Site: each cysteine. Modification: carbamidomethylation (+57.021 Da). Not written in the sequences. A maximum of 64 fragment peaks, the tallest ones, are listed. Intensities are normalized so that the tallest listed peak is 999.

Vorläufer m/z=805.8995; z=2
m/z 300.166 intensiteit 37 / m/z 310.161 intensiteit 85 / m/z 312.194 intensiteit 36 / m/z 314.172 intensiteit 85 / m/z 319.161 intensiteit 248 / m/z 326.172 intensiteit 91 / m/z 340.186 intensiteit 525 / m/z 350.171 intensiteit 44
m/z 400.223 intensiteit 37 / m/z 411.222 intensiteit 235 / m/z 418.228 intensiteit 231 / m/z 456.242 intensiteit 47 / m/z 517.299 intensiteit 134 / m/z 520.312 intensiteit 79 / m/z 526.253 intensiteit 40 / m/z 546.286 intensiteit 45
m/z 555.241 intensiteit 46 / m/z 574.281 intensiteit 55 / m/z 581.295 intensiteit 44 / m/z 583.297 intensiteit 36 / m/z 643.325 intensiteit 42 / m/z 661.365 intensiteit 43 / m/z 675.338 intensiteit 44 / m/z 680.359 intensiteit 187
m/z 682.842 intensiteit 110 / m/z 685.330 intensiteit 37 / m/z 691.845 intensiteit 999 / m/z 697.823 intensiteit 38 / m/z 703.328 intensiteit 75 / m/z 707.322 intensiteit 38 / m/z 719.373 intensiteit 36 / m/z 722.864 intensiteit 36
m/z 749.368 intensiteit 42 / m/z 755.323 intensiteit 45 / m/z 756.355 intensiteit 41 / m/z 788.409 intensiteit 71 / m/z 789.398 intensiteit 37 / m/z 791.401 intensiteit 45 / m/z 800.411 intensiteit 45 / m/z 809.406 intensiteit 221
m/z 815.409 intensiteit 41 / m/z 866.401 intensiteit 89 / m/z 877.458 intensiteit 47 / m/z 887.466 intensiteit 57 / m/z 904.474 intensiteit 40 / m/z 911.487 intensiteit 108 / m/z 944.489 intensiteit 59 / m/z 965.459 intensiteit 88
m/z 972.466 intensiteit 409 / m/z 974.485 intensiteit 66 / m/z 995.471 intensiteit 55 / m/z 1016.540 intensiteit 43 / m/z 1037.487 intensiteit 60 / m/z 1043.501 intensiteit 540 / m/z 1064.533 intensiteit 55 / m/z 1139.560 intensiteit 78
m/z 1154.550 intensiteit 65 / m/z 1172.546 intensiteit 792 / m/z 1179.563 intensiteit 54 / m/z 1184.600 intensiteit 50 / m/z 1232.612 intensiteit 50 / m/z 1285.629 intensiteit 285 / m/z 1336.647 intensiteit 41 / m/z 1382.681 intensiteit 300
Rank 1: DIPLEAYEYVVN[Deamidated]GK [0.95]
Modified residues: deamidation on N12
Theoretical neutral mass: 1609.7876 Da
Precursor mass error: -1.9 ppm
Share of listed intensity explained: 71%
Bond coverage: 10 of 13
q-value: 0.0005
Matched peaks:
mz,ion
314.172,int LEA
319.161,y3+
326.172,b3+
340.186,int PLE
411.222,int PLEA
418.228,y4+
517.299,y5+
555.241,int YEYV
643.325,y11++
680.359,y6+
682.842,y12-H2O++
691.845,y12++
703.328,int PLEAYE
791.401,y7-H2O+
809.406,y7+
972.466,y8+
1043.501,y9+
1172.546,y10+
1285.629,y11+
1382.681,y12+

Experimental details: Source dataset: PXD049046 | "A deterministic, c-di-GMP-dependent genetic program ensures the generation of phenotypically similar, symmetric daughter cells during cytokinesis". The biological material was derived from Myxococcus xanthus. Sample conditions: material: cells; treatment: biotin 100 µM and cephalexin 35 µg/ml; time: 4 h; medium: 1% CTT liquid medium; extract: streptavidin enrichment of biotinylated proteins, on-bead tryptic digest. The protease here was trypsin. Instrument and fragmentation method: Orbitrap Exploris 480, HCD.